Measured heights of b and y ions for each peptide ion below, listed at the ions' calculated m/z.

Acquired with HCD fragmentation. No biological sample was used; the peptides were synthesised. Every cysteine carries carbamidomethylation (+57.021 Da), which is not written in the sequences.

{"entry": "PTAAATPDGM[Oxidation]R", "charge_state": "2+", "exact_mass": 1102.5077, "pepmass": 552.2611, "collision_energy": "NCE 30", "mz": [905.415, 834.377, 763.340, 725.346, 692.303, 591.255, 513.267, 453.211, 412.219, 379.176, 341.182, 296.131, 270.145, 199.108, 175.119], "intensity": [33, 34, 51, 15, 39, 100, 15, 3, 23, 17, 29, 4, 32, 28, 13], "label": ["y9", "y8", "y7", "b8", "y6", "y5", "b6", "y9^2", "b5", "y3", "b4", "y5^2", "b3", "b2", "y1"]}

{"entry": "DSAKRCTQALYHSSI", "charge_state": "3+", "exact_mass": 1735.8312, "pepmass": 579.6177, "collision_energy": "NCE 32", "mz": [1294.621, 1131.557, 1018.473, 819.378, 803.376, 790.409, 767.893, 759.860, 732.375, 719.372, 716.344, 668.327, 647.814, 606.288, 566.282, 509.740, 474.222, 443.225, 410.193, 359.669, 306.166, 279.653, 219.134, 203.066, 132.102, 110.071], "intensity": [4, 2, 1, 2, 3, 9, 10, 14, 10, 5, 33, 6, 56, 9, 32, 13, 9, 15, 4, 3, 10, 3, 33, 17, 18, 100], "label": ["b11", "b10", "b9", "b7", "b14^2", "y7", "y13^2", "b13^2", "y12^2", "y6", "b12^2", "y11^2", "b11^2", "y5", "b10^2", "b9^2", "b8^2", "y4", "b7^2", "b6^2", "y3", "b5^2", "y2", "b2", "y1", "imm(H)"]}

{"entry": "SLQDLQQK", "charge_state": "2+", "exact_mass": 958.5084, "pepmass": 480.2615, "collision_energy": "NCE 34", "mz": [872.484, 759.400, 631.341, 557.293, 516.314, 444.209, 436.745, 403.230, 380.203, 329.182, 275.171, 258.661, 201.123, 147.113], "intensity": [2, 95, 100, 1, 69, 9, 2, 31, 6, 9, 64, 3, 87, 30], "label": ["y7", "y6", "y5", "b5", "y4", "b4", "y7^2", "y3", "y6^2", "b3", "y2", "y4^2", "b2", "y1"]}

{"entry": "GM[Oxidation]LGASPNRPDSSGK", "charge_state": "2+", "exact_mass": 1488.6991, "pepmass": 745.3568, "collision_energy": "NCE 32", "mz": [1285.650, 1172.565, 1115.544, 1112.515, 1044.507, 957.475, 900.436, 860.422, 746.379, 716.846, 643.328, 590.278, 586.786, 558.276, 533.239, 522.757, 479.241, 446.207, 378.198, 375.170, 318.148, 291.166, 205.064, 204.134, 147.113], "intensity": [35, 77, 32, 20, 77, 100, 10, 5, 5, 5, 67, 18, 35, 5, 12, 10, 8, 10, 45, 10, 12, 8, 75, 25, 12], "label": ["y13", "y12", "y11", "b11", "y10", "y9", "b9", "y8", "y7", "y14^2", "y13^2", "y6", "y12^2", "y11^2", "b6", "y10^2", "y9^2", "b5", "y4", "b4", "b3", "y3", "b2", "y2", "y1"]}

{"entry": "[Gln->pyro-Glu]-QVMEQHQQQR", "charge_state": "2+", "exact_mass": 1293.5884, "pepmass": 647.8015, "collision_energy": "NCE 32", "mz": [1120.484, 1084.495, 992.425, 953.455, 864.367, 824.412, 736.308, 696.354, 599.249, 592.285, 559.295, 542.751, 496.716, 477.231, 471.191, 431.236, 412.710, 348.680, 342.148, 303.178, 211.108, 175.119], "intensity": [5, 4, 9, 24, 17, 40, 20, 100, 3, 2, 95, 40, 1, 18, 16, 54, 12, 35, 41, 28, 3, 28], "label": ["b9", "y8", "b8", "y7", "b7", "y6", "b6", "y5", "b5", "y9^2", "y4", "y8^2", "b8^2", "y7^2", "b4", "y3", "y6^2", "y5^2", "b3", "y2", "b2", "y1"]}

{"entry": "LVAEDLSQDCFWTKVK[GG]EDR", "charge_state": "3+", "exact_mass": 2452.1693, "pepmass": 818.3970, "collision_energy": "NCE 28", "mz": [1597.743, 1322.685, 1175.617, 1170.550, 1121.016, 1085.497, 1020.976, 989.537, 963.462, 906.920, 863.404, 799.375, 760.395, 741.862, 661.326, 413.239, 290.146, 284.197, 213.160, 175.119], "intensity": [3, 5, 7, 7, 100, 22, 35, 10, 22, 43, 11, 10, 7, 8, 7, 2, 3, 7, 28, 6], "label": ["y11", "y9", "y8", "y18^2", "y17^2", "y16^2", "y15^2", "y7", "y14^2", "y13^2", "y12^2", "y11^2", "y5", "y10^2", "y4", "b4", "y2", "b3", "b2", "y1"]}

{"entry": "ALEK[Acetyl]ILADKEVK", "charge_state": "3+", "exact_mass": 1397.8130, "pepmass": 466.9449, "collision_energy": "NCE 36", "mz": [1085.656, 915.551, 802.467, 689.383, 664.395, 618.346, 607.853, 597.361, 503.319, 484.277, 458.279, 401.737, 375.224, 345.195, 314.171, 246.181, 185.128, 147.113], "intensity": [5, 54, 100, 85, 3, 34, 9, 6, 48, 16, 4, 12, 18, 7, 4, 45, 49, 43], "label": ["y9", "y8", "y7", "y6", "y11^2", "y5", "y10^2", "b5", "y4", "b4", "y8^2", "y7^2", "y3", "y6^2", "b3", "y2", "b2", "y1"]}

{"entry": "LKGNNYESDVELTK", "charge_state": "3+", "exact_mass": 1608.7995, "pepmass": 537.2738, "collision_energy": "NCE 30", "mz": [1021.458, 920.457, 819.400, 791.415, 704.383, 690.357, 589.356, 527.294, 490.287, 453.719, 413.251, 410.203, 396.211, 361.245, 345.682, 295.181, 248.160, 147.113], "intensity": [3, 10, 9, 100, 26, 54, 31, 23, 24, 2, 2, 4, 8, 15, 1, 1, 16, 7], "label": ["b9", "y8", "b7", "y7", "y6", "b6", "y5", "b5", "y4", "b8^2", "b4", "b7^2", "y7^2", "y3", "b6^2", "y5^2", "y2", "y1"]}

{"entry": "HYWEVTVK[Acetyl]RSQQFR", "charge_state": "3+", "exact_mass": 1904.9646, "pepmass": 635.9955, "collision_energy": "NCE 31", "mz": [884.960, 803.428, 715.320, 710.389, 665.337, 645.867, 616.251, 596.333, 487.209, 301.130, 175.119], "intensity": [67, 100, 1, 18, 2, 10, 2, 4, 2, 22, 2], "label": ["y13^2", "y12^2", "b5", "y11^2", "y5", "y10^2", "b4", "y9^2", "b3", "b2", "y1"]}

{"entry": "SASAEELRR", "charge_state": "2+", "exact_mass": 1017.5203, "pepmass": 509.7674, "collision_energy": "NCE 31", "mz": [860.458, 844.416, 773.426, 702.389, 575.231, 573.347, 466.251, 446.188, 444.304, 430.733, 387.217, 351.698, 331.220, 317.146, 287.177, 246.108, 175.119, 159.076], "intensity": [18, 73, 7, 12, 8, 15, 31, 8, 26, 81, 19, 9, 5, 7, 32, 22, 100, 70], "label": ["y7", "b8", "y6", "y5", "b6", "y4", "y8^2", "b5", "y3", "y7^2", "y6^2", "y5^2", "y2", "b4", "y4^2", "b3", "y1", "b2"]}

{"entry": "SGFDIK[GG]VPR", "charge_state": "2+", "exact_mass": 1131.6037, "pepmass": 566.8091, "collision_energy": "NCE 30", "mz": [988.557, 861.446, 841.489, 762.378, 726.462, 613.378, 523.293, 520.240, 494.782, 421.248, 407.156, 371.240, 363.735, 292.129, 272.172, 175.119, 145.061], "intensity": [8, 9, 85, 9, 41, 100, 6, 9, 23, 12, 47, 28, 16, 12, 61, 13, 8], "label": ["y7", "b7", "y6", "b6", "y5", "y4", "y8^2", "b5", "y7^2", "y6^2", "b4", "y3", "y5^2", "b3", "y2", "y1", "b2"]}

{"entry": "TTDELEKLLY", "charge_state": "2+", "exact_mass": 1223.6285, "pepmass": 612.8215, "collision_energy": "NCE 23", "mz": [1123.588, 1043.562, 1022.540, 930.478, 907.513, 817.394, 778.471, 689.299, 665.387, 562.298, 560.256, 536.344, 522.285, 511.774, 465.743, 447.172, 409.201, 408.249, 318.130, 295.165, 203.103, 182.081], "intensity": [3, 100, 60, 92, 12, 15, 21, 11, 25, 5, 9, 10, 26, 3, 23, 13, 2, 2, 8, 30, 37, 85], "label": ["y9", "b9", "y8", "b8", "y7", "b7", "y6", "b6", "y5", "y9^2", "b5", "y4", "b9^2", "y8^2", "b8^2", "b4", "b7^2", "y3", "b3", "y2", "b2", "y1"]}

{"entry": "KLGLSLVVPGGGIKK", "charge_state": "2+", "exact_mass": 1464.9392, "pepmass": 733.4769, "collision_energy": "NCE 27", "mz": [1337.851, 1319.841, 1224.767, 1191.746, 1167.746, 1078.662, 1054.662, 1021.640, 967.630, 964.619, 907.598, 854.546, 810.545, 755.477, 711.476, 669.429, 660.424, 656.409, 612.887, 612.408, 559.356, 539.835, 527.835, 502.335, 499.324, 484.319, 445.313, 412.292, 299.208, 275.208, 242.186, 147.113], "intensity": [9, 4, 29, 24, 5, 9, 47, 2, 20, 2, 2, 36, 63, 49, 32, 53, 4, 100, 20, 23, 5, 2, 2, 3, 12, 3, 2, 22, 5, 19, 13, 13], "label": ["y14", "b14", "y13", "b13", "y12", "b12", "y11", "b11", "y10", "b10", "b9", "y9", "b8", "y8", "b7", "y14^2", "b14^2", "y7", "y13^2", "b6", "y6", "b12^2", "y11^2", "y5", "b5", "y10^2", "y4", "b4", "b3", "y2", "b2", "y1"]}

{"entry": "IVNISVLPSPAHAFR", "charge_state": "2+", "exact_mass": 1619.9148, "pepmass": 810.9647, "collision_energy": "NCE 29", "mz": [1408.770, 1294.727, 1181.643, 1094.611, 995.542, 882.458, 785.405, 739.471, 704.888, 698.373, 647.867, 626.387, 530.283, 527.319, 498.275, 441.733, 440.287, 393.224, 327.203, 322.187, 213.160, 175.119], "intensity": [4, 4, 32, 14, 35, 100, 3, 4, 3, 5, 1, 7, 1, 8, 2, 2, 8, 2, 36, 1, 8, 2], "label": ["y13", "y12", "y11", "y10", "y9", "y8", "y7", "b7", "y13^2", "y6", "y12^2", "b6", "y4", "b5", "y9^2", "y8^2", "b4", "y3", "b3", "y2", "b2", "y1"]}